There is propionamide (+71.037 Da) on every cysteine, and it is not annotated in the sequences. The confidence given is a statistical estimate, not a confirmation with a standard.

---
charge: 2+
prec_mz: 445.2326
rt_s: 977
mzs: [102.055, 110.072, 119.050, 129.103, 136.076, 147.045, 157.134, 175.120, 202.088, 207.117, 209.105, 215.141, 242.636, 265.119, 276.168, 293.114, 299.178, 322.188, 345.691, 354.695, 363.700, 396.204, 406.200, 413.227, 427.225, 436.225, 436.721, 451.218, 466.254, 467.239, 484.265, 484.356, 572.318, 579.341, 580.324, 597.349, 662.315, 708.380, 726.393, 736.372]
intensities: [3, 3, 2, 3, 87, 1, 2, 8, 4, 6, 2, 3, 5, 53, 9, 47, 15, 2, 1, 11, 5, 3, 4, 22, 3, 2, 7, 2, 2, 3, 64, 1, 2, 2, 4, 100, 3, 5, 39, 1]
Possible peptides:
1) YEIAHTR, probability 0.99
PTMs: none
Chemical formula: C39H60N12O12
Monoisotopic mass: 888.4454 Da
Matched intensity: 93%
Cleavage: one end was not made by the enzyme
Stretches of unproven order: none
Fragment ions: immonium E = 102.055; immonium H = 110.072; immonium Y = 136.076; y1 = 175.120; internal AH = 209.105; y4^2 = 242.636; a2 = 265.119; y2 = 276.168; b2 = 293.114; y5^2 = 299.178; internal IAH = 322.188; y6-18^2 = 354.695; y6^2 = 363.700; y3-17 = 396.204; b3 = 406.200; y3 = 413.227; prec-18^2 = 436.225; prec-17^2 = 436.721; y4-18 = 466.254; y4-17 = 467.239; y4 = 484.265; y5-18 = 579.341; y5-17 = 580.324; y5 = 597.349; y6-18 = 708.380; y6 = 726.393

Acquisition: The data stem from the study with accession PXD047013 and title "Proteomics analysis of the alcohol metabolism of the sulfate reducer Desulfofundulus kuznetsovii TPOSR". The sample analysed here came from Desulfofundulus sp. TPOSR. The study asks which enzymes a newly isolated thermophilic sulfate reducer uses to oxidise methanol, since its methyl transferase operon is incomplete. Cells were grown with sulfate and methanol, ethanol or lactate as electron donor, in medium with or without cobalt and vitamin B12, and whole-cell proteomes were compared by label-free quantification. Sample details: strain: TPOSR (DSM 110707); genome: GCF_011393055.1; material: cells; treatment: lactate (20 mM) as electron donor; time: mid-exponential phase. Digestion of the proteins employed trypsin. Instrument: Orbitrap Exploris 480; fragmentation: HCD.